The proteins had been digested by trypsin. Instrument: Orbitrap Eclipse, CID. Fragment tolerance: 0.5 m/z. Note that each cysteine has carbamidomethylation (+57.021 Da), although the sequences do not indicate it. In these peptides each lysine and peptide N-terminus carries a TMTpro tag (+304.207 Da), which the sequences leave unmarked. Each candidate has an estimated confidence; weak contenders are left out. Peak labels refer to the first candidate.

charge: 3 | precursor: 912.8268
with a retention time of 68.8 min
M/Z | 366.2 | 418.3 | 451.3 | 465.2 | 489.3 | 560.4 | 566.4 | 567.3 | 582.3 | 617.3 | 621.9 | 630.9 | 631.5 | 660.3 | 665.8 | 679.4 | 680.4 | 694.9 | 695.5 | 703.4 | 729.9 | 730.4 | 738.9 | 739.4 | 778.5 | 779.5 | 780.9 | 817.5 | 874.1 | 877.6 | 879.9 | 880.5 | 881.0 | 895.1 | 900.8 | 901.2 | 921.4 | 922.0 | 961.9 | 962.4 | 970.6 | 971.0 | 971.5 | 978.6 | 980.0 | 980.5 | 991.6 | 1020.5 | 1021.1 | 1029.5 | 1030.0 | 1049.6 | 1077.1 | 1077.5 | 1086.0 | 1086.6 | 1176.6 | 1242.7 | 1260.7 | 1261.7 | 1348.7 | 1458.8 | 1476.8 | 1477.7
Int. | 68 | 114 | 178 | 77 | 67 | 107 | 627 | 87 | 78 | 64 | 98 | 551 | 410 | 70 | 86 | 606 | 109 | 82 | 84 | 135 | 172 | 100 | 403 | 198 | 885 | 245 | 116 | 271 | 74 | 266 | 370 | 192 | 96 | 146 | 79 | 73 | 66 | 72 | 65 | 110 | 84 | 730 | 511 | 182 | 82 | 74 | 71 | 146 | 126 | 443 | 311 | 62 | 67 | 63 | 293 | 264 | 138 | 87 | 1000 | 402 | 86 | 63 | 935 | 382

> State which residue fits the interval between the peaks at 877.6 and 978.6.
Gap of 101.0 observed, consistent with residue mass 101.0 for threonine (T).

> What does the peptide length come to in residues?
Its length is 23 residues.

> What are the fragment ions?
mz,ion
451.3,y1+
566.4,y2+
679.4,y3+
778.5,y4+
877.6,y5+
978.6,y6+
1049.6,y7+
582.3,y8++
1260.7,y9+
630.9,y9++
780.9,y13++
418.3,b1+
489.3,b2+
560.4,b3+
631.5,b4+
817.5,b6+
991.6,b8+
1176.6,b10+
617.3,b11++
1348.7,b12+
703.4,b13++
1476.8,b14+
738.9,b14++
879.9,b17++
980.0,b19++
1029.5,b20++
1086.0,b21++
1242.7,y9-H2O+
1458.8,b14-H2O+
729.9,b14-H2O++
921.4,b18-H2O++
971.0,b19-H2O++
1077.1,b21-H2O++
1020.5,a9+ or b20-H2O++
567.3,y2+ M+1
680.4,y3+ M+1
779.5,y4+ M+1
1261.7,y9+ M+1
1477.7,b14+ M+1

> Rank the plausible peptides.
IAAAGESSGQGDGAPNATVVIDK [99%]

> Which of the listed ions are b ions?
b1, b2, b3, b4, b6, b8, b10, b11, b12, b13, b14, b17, b19, b20 and b21.

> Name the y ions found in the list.
y1, y2, y3, y4, y5, y6, y7, y8, y9 and y13.

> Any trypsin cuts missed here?
None.